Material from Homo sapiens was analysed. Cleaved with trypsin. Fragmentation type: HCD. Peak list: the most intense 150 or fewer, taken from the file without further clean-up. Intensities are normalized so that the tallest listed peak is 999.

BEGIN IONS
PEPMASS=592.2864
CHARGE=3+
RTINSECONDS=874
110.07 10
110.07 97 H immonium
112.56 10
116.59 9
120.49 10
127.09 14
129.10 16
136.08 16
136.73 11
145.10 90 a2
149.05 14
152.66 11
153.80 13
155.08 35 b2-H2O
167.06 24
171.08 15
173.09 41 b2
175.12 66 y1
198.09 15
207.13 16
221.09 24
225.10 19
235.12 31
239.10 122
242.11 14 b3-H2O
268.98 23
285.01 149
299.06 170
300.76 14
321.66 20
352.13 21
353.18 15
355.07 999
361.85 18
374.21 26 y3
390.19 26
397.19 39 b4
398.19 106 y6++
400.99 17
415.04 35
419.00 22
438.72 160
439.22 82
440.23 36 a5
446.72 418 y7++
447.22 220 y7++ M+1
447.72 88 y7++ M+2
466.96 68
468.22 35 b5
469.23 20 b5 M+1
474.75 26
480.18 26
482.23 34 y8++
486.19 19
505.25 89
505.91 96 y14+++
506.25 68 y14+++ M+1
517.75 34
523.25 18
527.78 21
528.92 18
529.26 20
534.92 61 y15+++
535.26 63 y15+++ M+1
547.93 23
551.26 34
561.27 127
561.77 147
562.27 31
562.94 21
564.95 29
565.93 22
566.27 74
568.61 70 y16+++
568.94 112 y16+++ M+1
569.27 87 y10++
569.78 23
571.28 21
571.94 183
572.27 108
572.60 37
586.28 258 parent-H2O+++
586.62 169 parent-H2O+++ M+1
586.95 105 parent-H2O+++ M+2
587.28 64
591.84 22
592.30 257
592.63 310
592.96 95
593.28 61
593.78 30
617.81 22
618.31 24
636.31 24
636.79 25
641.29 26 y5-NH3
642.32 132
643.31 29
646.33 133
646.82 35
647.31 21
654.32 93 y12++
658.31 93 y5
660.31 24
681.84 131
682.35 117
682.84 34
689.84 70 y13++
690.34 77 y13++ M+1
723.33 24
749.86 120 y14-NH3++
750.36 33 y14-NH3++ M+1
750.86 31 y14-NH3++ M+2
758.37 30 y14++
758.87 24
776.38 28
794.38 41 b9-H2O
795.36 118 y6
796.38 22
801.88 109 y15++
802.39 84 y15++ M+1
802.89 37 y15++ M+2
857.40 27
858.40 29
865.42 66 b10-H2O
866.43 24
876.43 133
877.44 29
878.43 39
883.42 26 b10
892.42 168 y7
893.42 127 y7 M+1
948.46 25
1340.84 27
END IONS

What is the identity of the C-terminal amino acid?
R (arginine).

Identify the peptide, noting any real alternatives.
1. ATSHAGLSSAPHHM[Oxidation]AQR: probable, 95%